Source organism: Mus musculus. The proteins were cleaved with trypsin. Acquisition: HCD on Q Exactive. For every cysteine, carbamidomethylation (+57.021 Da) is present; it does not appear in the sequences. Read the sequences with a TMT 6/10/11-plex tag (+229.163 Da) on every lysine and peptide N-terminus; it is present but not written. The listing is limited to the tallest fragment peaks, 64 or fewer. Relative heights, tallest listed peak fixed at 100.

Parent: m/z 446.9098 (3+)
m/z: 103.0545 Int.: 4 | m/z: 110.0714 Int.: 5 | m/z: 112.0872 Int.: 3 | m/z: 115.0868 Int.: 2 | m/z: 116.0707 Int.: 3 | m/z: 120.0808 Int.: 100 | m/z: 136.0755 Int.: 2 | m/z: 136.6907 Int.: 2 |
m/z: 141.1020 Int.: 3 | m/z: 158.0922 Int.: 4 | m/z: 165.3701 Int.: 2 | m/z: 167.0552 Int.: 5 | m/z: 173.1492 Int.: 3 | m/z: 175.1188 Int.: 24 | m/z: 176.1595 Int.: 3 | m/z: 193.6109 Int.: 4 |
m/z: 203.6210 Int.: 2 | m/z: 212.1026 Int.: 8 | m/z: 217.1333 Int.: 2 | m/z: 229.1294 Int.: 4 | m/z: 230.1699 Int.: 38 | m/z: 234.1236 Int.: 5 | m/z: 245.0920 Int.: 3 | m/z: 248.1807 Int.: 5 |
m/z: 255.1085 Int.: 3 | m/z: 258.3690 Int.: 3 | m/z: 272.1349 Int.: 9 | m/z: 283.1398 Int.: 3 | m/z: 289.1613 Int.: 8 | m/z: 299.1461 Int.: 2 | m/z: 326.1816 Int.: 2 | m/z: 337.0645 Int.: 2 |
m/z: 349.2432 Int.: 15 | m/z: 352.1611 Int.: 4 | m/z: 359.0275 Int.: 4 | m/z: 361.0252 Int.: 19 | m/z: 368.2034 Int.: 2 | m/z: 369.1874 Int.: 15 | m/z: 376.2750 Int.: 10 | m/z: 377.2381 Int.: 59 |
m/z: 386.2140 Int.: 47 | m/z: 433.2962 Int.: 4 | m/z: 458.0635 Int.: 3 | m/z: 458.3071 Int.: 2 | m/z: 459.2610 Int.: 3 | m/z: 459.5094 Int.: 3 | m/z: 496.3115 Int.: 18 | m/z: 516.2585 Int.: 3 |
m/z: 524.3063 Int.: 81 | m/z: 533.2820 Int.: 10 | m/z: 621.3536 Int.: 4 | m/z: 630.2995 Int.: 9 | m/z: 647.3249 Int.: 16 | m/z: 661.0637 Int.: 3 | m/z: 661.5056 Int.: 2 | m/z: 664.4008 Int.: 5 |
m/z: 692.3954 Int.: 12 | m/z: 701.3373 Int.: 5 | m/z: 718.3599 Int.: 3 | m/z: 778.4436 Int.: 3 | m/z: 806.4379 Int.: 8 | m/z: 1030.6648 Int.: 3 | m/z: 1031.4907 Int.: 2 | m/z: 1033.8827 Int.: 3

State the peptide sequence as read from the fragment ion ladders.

Precursor m/z 446.9098 at 3+ works out to 1337.708 Da neutral mass.

In the y series, reading runs from the C-terminus and begins at water plus a proton (19.018):
y1 175.1188: +156.1010 = R
y2 289.1613: +114.0425 = N
y3 386.2140: +97.0527 = P
y4 533.2820: +147.0680 = F
y5 647.3249: +114.0429 = N
y6 718.3599: +71.0350 = A
Last y ion to whole peptide (MH+): 620.35 = a gap, left open

Here is the b series, read from the N-terminus and starting from a proton (1.007):
b1 377.2381: +376.2308 = F with the terminal +229.16
b2 524.3063: +147.0682 = F
b3 621.3536: +97.0473 = P
b4 692.3954: +71.0418 = A
b5 806.4379: +114.0425 = N

The matching peptide is FFPANFPNR; 1337.708 Da is its calculated mass.

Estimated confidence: confident, 99%
Peak labels: 175.12 y(1), 289.16 y(2), 386.21 y(3), 193.61 y(3)++, 533.28 y(4), 647.32 y(5), 718.36 y(6), 377.24 b(1), 524.31 b(2), 621.35 b(3), 692.40 b(4), 806.44 b(5), 158.09 y(1)-NH3, 272.13 y(2)-NH3, 368.20 y(3)-H2O, 369.19 y(3)-NH3, 516.26 y(4)-NH3, 630.30 y(5)-NH3, 701.34 y(6)-NH3, 349.24 a(1), 496.31 a(2), 664.40 a(4), 778.44 a(5), 212.10 int PN, 283.14 int PAN, 112.09 imm(R-NH3), 120.08 imm(F), 230.17 cleaved tag